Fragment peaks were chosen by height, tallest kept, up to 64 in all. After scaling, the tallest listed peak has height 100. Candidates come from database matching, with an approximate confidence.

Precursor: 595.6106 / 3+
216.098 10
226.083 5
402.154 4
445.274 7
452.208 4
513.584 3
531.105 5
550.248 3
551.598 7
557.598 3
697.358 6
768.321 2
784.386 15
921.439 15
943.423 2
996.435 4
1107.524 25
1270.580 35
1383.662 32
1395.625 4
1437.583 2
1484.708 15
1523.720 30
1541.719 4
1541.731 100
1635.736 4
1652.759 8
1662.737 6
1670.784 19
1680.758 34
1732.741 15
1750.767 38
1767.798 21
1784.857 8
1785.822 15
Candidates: {"NEGTLYWHSHDGLQK": "secure, 99%"}
PTMs: none
Formula: C79H113N23O25
Error: -10.0 ppm
Bonds covered: 10 of 14
Observed mass: 1783.810 Da
Peak annotations:
216.098 10 = a2
226.083 5 = b2-18
402.154 4 = b4
445.274 7 = y4
452.208 4 = ?
513.584 3 = ?
531.105 5 = ?
550.248 3 = ?
551.598 7 = ?
557.598 3 = y14^3
697.358 6 = y6
768.321 2 = ?
784.386 15 = y7
921.439 15 = y8
943.423 2 = ?
996.435 4 = ?
1107.524 25 = y9
1270.580 35 = y10
1383.662 32 = y11
1395.625 4 = ?
1437.583 2 = ?
1484.708 15 = y12
1523.720 30 = y13-18
1541.719 4 = ?
1541.731 100 = y13
1635.736 4 = ?
1652.759 8 = y14-18
1662.737 6 = ?
1670.784 19 = y14
1680.758 34 = ?
1732.741 15 = ?
1750.767 38 = ?
1767.798 21 = ?
1784.857 8 = ?
1785.822 15 = ?

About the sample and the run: Taxonomy: Neocapritermes taracua. Sample conditions: material: purified blue laccase BP76 protein; extract: LysC and trypsin digest. For digestion, trypsin was used. MS instrument: timsTOF SCP.